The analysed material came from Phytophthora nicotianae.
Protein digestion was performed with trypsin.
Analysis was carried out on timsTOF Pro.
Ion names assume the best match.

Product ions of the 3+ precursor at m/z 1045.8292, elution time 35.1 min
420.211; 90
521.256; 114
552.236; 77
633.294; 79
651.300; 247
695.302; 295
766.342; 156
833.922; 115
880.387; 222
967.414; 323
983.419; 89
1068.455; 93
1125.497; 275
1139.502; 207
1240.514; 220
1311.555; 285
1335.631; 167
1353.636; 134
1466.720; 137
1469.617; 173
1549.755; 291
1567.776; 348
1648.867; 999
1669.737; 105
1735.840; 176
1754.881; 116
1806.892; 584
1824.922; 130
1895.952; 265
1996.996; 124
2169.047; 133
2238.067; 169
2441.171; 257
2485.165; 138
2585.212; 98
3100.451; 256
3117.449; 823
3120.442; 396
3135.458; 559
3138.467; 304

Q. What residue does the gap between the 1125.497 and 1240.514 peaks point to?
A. The separation is 115.017, consistent with aspartate (D) at residue mass 115.027.

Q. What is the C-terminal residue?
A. Residue: lysine (K).

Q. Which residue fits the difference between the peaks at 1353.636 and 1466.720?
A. Observed difference: 113.084. Matching residue: leucine or isoleucine (L/I). Residue mass: 113.084.

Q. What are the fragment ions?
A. 420.211 y4, 521.256 y5, 695.302 y6, 766.342 y7, 880.387 y8, 967.414 y9, 1068.455 y10, 1125.497 y11, 1240.514 y12, 1311.555 y13, 1469.617 y15, 1669.737 y17, 2485.165 y25, 552.236 b5, 651.300 b6, 983.419 b9, 1139.502 b11, 1353.636 b13, 1466.720 b14, 1567.776 b15, 1824.922 b18, 1895.952 b19, 2169.047 b22, 2441.171 b25, 633.294 b6-H2O, 1335.631 b13-H2O, 1549.755 b15-H2O, 1735.840 b17-H2O, 1806.892 b18-H2O, 2238.067 b23-H2O, 3135.458 precursor

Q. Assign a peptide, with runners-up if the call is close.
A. TYTDAVC(cam)TAGVTLLTVSAADGTSNAC(pam)TSDAK
Probability: 90%

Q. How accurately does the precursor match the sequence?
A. Against the calculated m/z of 1045.8201, the error is +8.7 ppm.

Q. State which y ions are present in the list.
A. y4, y5, y6, y7, y8, y9, y10, y11, y12, y13, y15, y17 and y25.

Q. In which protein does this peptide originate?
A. Uncharacterized protein (AM587_10004340, A0A0W8CW84), residues 1940 to 1970; number of other genes with the same peptide: 3.